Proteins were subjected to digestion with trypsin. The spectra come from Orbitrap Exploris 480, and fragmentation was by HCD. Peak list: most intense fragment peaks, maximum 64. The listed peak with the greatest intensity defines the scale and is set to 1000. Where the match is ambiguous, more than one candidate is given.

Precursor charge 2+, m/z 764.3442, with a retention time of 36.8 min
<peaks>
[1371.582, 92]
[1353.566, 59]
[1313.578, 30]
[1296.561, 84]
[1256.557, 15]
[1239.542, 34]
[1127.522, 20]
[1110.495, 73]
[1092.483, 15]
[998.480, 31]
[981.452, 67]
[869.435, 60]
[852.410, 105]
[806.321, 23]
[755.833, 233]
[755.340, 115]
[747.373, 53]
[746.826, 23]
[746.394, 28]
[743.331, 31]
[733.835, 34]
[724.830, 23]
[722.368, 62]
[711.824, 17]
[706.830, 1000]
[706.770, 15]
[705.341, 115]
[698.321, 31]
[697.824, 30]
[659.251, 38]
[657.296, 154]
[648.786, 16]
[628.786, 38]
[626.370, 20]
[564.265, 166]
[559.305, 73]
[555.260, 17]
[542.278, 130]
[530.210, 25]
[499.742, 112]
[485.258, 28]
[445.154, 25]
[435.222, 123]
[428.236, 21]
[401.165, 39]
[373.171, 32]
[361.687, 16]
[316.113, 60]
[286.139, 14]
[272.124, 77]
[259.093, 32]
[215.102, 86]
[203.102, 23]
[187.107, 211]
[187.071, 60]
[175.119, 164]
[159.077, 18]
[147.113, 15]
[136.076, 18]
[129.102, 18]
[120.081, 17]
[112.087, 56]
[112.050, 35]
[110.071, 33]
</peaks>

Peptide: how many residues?
Length: 14 residues.

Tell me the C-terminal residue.
It is arginine (R).

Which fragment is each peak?
175.119: y1 | 559.305: y6 | 722.368: y7 | 361.687: y7 2+ | 869.435: y8 | 435.222: y8 2+ | 998.480: y9 | 499.742: y9 2+ | 1127.522: y10 | 564.265: y10 2+ | 1256.557: y11 | 628.786: y11 2+ | 1313.578: y12 | 657.296: y12 2+ | 706.830: y13 2+ | 215.102: b2 | 272.124: b3 | 401.165: b4 | 530.210: b5 | 659.251: b6 | 806.321: b7 | 1353.566: b13 | 428.236: y4-NH3 | 485.258: y5-NH3 | 542.278: y6-NH3 | 705.341: y7-NH3 | 852.410: y8-NH3 | 981.452: y9-NH3 | 1110.495: y10-NH3 | 555.260: y10-H2O 2+ | 1239.542: y11-NH3 | 1296.561: y12-NH3 | 648.786: y12-NH3 2+ | 697.824: y13-H2O 2+ | 698.321: y13-NH3 2+ | 187.107: a2 | 373.171: a4 | 755.340: precursor-H2O 2+ | 755.833: precursor-NH3 2+ | 159.077: internal-GE-CO | 187.071: internal-GE | 259.093: internal-EE | 286.139: internal-VGE | 316.113: internal-GEE | 445.154: internal-GEEE | 112.087: immonium R-NH3 | 120.081: immonium F | 136.076: immonium Y

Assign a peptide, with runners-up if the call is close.
  DVGEEEFYGGGGRR (0.99)

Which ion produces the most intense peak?
Ion: y13 2+. m/z: 706.830. Corresponds to the last 13 residues (VGEEEFYGGGGRR), charge 2+.

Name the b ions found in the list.
b2, b3, b4, b5, b6, b7 and b13.

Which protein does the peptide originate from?
(rape) hypothetical protein (DARMORV10_C04P69790.1, A0A816K7S8, Brassica napus), residues 664 to 677; it is shared, with other genes numbering 1.